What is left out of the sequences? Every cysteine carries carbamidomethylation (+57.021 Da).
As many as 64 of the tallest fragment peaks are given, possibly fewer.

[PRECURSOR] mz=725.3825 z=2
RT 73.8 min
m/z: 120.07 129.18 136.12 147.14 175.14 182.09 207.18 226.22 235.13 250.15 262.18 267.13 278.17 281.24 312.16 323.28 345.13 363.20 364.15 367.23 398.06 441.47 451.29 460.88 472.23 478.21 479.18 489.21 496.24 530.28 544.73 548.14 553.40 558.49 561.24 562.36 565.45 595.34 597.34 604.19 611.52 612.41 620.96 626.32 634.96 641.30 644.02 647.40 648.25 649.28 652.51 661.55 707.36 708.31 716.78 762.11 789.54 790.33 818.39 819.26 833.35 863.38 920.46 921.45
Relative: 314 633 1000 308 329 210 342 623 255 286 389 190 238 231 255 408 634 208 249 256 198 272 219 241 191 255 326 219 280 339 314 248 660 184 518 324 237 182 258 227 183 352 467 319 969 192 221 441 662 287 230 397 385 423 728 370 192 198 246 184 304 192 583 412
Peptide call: KPPKPQLMANYY
Conf.: near certain
Competing matches: none close
Monoisotopic mass: 1448.7486 Da
Matched intensity: 23%
From protein: Eukaryotic translation initiation factor 3 subunit A (Eif3a, P23116)
Precursor neutral mass: 1448.750 Da
Specificity: one end was not made by the enzyme
Order not fixed by the main ion series: P5-L7, A9-N10
Peak annotations: 136.12 Imm-Y, 182.09 y1, 226.22 b2, 323.28 b3, 345.13 y2, 451.29 b4, 460.88 b8^2, 530.28 y4, 661.55 y11^2, 716.78 precursor-18^2, 789.54 b7

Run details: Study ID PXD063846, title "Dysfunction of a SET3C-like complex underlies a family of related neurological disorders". The origin of the sample is Mus musculus. Enzyme: trypsin. Which fragmentation method? HCD. Low-resolution MS/MS; allow 0.5 m/z on fragment masses.